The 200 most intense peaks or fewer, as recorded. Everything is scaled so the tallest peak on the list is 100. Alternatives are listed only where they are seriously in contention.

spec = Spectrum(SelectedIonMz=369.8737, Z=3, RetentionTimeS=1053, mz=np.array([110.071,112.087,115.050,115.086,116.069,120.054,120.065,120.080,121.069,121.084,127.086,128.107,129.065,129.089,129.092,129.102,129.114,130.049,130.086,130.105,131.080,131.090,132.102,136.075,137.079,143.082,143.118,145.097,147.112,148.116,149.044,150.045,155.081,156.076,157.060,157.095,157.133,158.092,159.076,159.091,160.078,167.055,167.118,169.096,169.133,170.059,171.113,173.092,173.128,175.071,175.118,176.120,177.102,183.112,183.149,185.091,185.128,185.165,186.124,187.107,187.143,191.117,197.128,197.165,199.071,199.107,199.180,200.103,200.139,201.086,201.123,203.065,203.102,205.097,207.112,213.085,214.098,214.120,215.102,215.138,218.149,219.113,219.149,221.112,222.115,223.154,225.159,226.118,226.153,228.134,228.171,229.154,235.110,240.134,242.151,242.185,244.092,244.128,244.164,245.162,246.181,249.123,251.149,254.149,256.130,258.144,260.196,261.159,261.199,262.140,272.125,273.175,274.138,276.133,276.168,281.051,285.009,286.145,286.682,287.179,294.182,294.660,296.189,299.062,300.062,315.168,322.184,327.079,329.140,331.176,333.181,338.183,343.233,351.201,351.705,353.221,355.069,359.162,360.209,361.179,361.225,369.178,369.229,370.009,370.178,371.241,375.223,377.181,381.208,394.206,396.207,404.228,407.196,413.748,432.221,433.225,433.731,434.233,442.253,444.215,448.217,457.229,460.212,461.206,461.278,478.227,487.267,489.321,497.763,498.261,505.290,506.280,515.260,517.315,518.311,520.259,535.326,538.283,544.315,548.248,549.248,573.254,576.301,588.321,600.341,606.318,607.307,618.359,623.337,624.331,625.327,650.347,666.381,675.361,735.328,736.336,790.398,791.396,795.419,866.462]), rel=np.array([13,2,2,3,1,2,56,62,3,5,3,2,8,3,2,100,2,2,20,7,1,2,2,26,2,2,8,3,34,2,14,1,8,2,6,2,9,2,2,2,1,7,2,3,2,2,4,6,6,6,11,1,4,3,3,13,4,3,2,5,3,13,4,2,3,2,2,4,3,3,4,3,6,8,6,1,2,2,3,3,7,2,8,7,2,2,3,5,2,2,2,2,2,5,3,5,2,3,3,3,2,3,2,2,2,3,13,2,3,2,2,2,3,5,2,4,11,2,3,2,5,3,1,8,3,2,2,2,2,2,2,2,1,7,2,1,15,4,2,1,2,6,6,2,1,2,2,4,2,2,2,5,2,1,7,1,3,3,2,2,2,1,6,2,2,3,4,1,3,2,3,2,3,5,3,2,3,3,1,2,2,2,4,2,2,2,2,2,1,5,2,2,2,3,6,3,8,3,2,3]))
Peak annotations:
mz,ion
147.112,y1+ +K
260.196,y2+ +I
375.223,y3+ +D
538.283,y4+ +Y
666.381,y5+ +K
795.419,y6+ +E
866.462,y7+ +A
433.731,y7++
497.763,y9++ +GA
171.113,b2+ +LG
242.151,b3+ +A
129.102,y1-H2O+
130.086,y1-NH3+
242.185,y2-H2O+
143.118,a2+
136.075,imm Y
131.090,y1-NH3+ 13C
137.079,imm Y 13C
148.116,y1+ 13C
261.199,y2+ 13C
498.261,y9++ 13C
First choice: LGAAEKYDIK - 0.99
Mass error: +1.9 ppm
Explained intensity: 25%
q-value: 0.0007
Measured neutral mass: 1106.599 Da

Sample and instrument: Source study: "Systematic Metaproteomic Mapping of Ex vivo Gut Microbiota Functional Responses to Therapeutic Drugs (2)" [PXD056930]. Digestion was done with trypsin. Instrument: Orbitrap Exploris 480, HCD.